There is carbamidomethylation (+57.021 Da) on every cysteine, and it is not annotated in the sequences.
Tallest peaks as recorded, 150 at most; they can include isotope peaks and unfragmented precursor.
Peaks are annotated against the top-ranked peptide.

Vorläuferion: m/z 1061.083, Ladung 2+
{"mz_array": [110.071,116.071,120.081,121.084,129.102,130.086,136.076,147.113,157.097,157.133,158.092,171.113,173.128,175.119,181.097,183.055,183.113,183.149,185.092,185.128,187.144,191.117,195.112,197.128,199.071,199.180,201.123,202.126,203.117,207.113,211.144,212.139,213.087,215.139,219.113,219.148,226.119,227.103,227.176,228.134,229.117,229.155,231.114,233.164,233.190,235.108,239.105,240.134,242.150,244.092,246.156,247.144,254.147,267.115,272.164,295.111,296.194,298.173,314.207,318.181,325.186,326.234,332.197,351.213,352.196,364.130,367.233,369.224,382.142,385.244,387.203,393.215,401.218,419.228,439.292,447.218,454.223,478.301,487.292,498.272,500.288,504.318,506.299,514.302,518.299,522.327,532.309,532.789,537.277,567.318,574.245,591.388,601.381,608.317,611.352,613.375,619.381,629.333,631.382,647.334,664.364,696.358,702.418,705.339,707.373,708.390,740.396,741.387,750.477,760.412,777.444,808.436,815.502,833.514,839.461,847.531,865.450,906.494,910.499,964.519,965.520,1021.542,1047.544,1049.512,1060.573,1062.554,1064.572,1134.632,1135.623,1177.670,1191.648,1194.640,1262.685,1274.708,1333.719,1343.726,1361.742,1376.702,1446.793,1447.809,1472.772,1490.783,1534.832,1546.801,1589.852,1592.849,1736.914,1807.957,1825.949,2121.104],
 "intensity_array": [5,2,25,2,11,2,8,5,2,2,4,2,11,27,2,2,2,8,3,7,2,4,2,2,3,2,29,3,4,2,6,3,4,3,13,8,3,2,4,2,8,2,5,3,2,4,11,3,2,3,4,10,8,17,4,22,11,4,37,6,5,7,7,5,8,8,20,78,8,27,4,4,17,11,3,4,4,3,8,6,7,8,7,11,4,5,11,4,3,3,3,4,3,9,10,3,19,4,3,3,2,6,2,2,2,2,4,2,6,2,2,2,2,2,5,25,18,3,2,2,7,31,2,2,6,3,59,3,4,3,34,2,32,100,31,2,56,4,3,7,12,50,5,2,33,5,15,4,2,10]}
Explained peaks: 1274.708 -> y12; 369.224 -> y3; 1064.572 -> y10; 1361.742 -> y13; 1490.783 -> y14; 314.207 -> b3; 1589.852 -> y15; 201.123 -> b2; 385.244 -> b4; 175.119 -> y1; 120.081 -> imm. F; 367.233 -> b4-H2O; 1736.914 -> y16; 219.113 -> internal AF; 1472.772 -> y14-H2O; 173.128 -> a2; 296.194 -> b3-H2O; 514.302 -> b5-H2O; 532.309 -> b5; 247.144 -> internal FV; 611.352 -> y5; 183.149 -> internal PL-CO; 219.148 -> internal FV-CO; 229.117 -> internal VE; 504.318 -> a5; 352.196 -> y3-NH3; 185.128 -> internal IA; 332.197 -> internal IAF; 318.181 -> internal AFV; 211.144 -> internal PL; 325.186 -> internal PGAV; 839.461 -> y7; 351.213 -> y3-H2O; 191.117 -> internal AF-CO; 298.173 -> internal SPL; 740.396 -> y6; 447.218 -> internal AFVE; 454.223 -> internal PGAVE; 227.176 -> internal LI; 532.789 -> y10++; 1807.957 -> y17; 158.092 -> y1-NH3; 613.375 -> b6-H2O; 567.318 -> internal PGAVEI; 631.382 -> b6; 185.092 -> internal SP; 226.119 -> internal PGA; 202.126 -> b2 iso1; 157.097 -> internal SP-CO; 1047.544 -> y10-NH3; 121.084 -> imm. F iso1; 171.113 -> internal AV; 227.103 -> internal EP; 741.387 -> y6 iso1; 183.113 -> b2-H2O; 199.180 -> internal LI-CO; 157.133 -> internal IA-CO; 910.499 -> y8; 1343.726 -> y13-H2O; 228.134 -> internal GAV; 195.112 -> internal PP
Leading candidate: SLIAFVESPLPGAVEIEPPR, 99%
Modifications: none; Intensity explained: 58%; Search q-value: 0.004; Precursor neutral mass: 2120.151 Da; Stretches of unproven order: S1-L2, P9-L10, P11-G12, I16-E17

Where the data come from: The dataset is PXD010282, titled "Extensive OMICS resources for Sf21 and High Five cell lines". Organisms in this study: Spodoptera frugiperda and Trichoplusia ni. Sample details: strain: Sf21; material: cells; extract: tryptic peptides, high pH reversed-phase prefractionated; method: MaxQuant Andromeda peak list, HCD FTMS. Enzymatic digestion was performed using trypsin. These are deconvoluted peaks, so an ion of higher charge, the precursor included, can appear at its 1+ m/z.